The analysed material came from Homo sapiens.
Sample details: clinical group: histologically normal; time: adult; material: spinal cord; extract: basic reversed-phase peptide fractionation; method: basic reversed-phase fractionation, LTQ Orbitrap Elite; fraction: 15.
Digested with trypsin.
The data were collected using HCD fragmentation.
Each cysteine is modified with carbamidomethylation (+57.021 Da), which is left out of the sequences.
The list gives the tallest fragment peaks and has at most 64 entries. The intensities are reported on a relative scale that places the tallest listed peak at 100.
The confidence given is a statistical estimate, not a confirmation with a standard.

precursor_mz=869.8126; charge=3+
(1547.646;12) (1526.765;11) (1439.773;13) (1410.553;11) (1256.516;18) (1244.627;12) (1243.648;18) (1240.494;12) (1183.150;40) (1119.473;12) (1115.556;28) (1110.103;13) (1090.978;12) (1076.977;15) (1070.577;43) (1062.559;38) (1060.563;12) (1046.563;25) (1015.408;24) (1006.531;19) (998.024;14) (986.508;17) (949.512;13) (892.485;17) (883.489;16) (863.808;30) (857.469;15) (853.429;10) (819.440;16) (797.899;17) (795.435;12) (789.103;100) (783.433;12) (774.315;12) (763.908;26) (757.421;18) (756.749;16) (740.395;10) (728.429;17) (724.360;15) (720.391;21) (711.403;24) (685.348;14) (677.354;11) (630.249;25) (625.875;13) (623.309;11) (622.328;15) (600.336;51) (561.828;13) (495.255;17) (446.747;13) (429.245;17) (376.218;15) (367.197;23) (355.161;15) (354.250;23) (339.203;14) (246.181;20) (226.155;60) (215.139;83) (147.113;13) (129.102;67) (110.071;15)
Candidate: EIPKKEEVKSPVKEEEKPQEVK
How sure: 99%
Next best: none
Calculated monoisotopic mass: 2606.4167 Da; Matched intensity: 55%; Taxon: Homo sapiens; Order not shown by the fragments: E1-I2, E6-K9, P11-V12, P18-E20
Fragment annotation: y1-H2O = 129.10, y1 = 147.11, a2 = 215.14, y2 = 246.18, int PKK = 354.25, int PQE = 355.16, y7²⁺ = 429.25, y5 = 600.34, y10²⁺ = 622.33, y6-NH3 = 711.40, y12²⁺ = 720.39, y6 = 728.43, y19³⁺ = 756.75, y13²⁺ = 763.91, y20³⁺ = 789.10, y14-NH3²⁺ = 819.44, y7 = 857.47, prec-H2O³⁺ = 863.81, y8 = 986.51, y17-NH3²⁺ = 998.02, y17²⁺ = 1006.53, y18²⁺ = 1070.58, y9 = 1115.56, y20²⁺ = 1183.15, y10 = 1243.65, y12 = 1439.77